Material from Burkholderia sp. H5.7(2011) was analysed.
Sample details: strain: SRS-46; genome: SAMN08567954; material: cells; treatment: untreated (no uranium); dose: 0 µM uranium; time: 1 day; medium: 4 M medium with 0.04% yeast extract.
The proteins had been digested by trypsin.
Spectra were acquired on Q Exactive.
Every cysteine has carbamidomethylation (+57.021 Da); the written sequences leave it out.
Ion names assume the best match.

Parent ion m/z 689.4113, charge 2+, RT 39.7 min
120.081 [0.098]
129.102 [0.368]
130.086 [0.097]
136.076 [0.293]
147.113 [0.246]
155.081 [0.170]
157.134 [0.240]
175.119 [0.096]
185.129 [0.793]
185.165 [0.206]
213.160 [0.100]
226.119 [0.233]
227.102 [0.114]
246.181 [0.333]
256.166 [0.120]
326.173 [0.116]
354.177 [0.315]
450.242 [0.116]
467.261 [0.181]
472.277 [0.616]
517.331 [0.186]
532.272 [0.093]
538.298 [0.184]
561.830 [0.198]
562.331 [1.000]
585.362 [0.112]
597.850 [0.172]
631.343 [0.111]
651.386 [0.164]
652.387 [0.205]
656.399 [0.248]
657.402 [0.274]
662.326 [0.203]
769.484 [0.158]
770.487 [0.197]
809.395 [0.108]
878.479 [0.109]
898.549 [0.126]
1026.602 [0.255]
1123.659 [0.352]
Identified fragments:
m/z 147.113: y1 +K
m/z 246.181: y2 +V
m/z 472.277: y4 +PE
m/z 585.362: y5 +L
m/z 656.399: y6 +A
m/z 769.484: y7 +I
m/z 561.830: y11^2+
m/z 185.129: b2 +IA
m/z 256.166: b3 +A
m/z 129.102: y1-H2O
m/z 130.086: y1-NH3
m/z 157.134: a2
m/z 226.119: APG internal
m/z 326.173: PEV internal
m/z 354.177: PGAQ internal
m/z 467.261: PGAQI internal
m/z 538.298: PGAQIA internal
Peptide call: IAAPGAQIALPEVK
How sure: 99%
Modified residues: none; Calculated mass: 1376.8028 Da; Intensity explained: 49%; Cleavages seen: 8 of 13; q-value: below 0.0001; Measured neutral mass: 1376.808 Da